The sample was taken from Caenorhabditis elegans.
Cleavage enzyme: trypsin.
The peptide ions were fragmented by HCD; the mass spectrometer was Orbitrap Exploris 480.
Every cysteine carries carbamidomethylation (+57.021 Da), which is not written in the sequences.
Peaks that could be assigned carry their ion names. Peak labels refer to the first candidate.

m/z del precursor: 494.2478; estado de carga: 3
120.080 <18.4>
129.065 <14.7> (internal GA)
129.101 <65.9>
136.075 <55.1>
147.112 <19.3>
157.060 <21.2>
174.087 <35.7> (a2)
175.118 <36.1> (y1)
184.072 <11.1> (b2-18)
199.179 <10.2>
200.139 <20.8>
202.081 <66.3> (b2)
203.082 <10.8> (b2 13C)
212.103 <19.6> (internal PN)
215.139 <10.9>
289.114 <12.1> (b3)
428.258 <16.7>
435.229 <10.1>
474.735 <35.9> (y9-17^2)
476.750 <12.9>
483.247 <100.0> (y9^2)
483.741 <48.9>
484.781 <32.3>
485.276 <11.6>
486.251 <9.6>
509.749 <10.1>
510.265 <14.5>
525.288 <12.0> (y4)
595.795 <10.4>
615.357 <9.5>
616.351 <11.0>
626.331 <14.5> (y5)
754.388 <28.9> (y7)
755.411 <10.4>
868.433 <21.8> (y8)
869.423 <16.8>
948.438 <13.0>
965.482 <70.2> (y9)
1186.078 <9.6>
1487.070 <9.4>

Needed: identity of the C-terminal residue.
The residue is arginine (R).

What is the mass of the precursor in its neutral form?
The m/z less the proton mass (1.00728), all multiplied by 3, is 1479.722 Da.

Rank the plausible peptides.
NSSNIPNGATNHVR (confidence 99%)

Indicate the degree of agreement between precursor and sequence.
Calc. m/z 494.2466, error +2.5 ppm.

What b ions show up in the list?
b2 and b3.

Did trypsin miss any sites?
No missed sites.